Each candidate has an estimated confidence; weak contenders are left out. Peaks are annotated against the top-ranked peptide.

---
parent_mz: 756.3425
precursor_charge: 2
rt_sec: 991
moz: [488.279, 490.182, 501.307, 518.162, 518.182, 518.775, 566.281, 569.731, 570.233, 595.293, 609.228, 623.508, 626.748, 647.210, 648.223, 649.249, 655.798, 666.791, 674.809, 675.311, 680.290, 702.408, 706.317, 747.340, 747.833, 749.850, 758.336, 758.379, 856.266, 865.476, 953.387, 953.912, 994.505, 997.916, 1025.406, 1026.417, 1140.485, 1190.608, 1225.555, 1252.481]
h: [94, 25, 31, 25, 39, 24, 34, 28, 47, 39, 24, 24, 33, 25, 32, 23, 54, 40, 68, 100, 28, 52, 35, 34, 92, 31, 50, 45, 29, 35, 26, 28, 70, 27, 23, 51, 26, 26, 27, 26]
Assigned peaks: 488.279 -> y4 | 490.182 -> a4 | 518.182 -> b4 | 566.281 -> y9^2 | 569.731 -> b9^2 | 626.748 -> b10^2 | 647.210 -> b5 | 674.809 -> y11^2 | 675.311 -> y11^2+i | 702.408 -> y6 | 747.340 -> parent-H2O^2 | 747.833 -> parent-NH3^2 | 865.476 -> y7 | 994.505 -> y8 | 1252.481 -> b10
Top hit: YC[Carbamidomethyl]GHEYTINNLK
Estimated probability: 0.99
Molecular formula: C66H98N18O21S
Theoretical neutral mass: 1510.6875 Da
Mass error: -11.2 ppm
Share of listed intensity explained: 48%
Bonds covered: 8 of 11
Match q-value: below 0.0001
Cleavage: one end was not made by the enzyme

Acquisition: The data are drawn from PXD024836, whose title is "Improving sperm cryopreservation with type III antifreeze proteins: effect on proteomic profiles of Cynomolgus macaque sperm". Conditions of this sample: organism: Macaca fascicularis; material: sperm. Proteins were cut into peptides with trypsin. Acquisition was done on timsTOF Pro.